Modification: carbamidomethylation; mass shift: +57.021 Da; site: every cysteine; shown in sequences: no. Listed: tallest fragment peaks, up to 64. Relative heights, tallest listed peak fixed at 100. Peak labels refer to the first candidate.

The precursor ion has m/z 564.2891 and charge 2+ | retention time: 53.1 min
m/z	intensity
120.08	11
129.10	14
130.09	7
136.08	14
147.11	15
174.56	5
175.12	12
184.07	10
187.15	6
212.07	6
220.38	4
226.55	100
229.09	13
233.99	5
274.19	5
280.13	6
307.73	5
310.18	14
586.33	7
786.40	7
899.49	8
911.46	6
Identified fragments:
147.11	y1
310.18	y2
586.33	y4
786.40	y6
899.49	y7
229.09	b2
129.10	y1-H2O
130.09	y1-NH3
212.07	b2-NH3
136.08	imm(Y)
Likeliest peptide: NNLEAYLYK (very strong, 99%)
PTMs: none; Intensity explained: 37%; Protein: Actin-like ATPase domain-containing protein (FOMPIDRAFT_1024442, S8E252); Protein positions: 643-651; Precursor neutral mass: 1126.564 Da; Residues whose order the peaks leave open: E4-A5, Y6-L7

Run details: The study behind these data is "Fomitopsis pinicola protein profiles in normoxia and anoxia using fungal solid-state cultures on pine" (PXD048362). Sample species: Fomitopsis pinicola. Proteins were digested with trypsin. Instrument used: Orbitrap Exploris 480.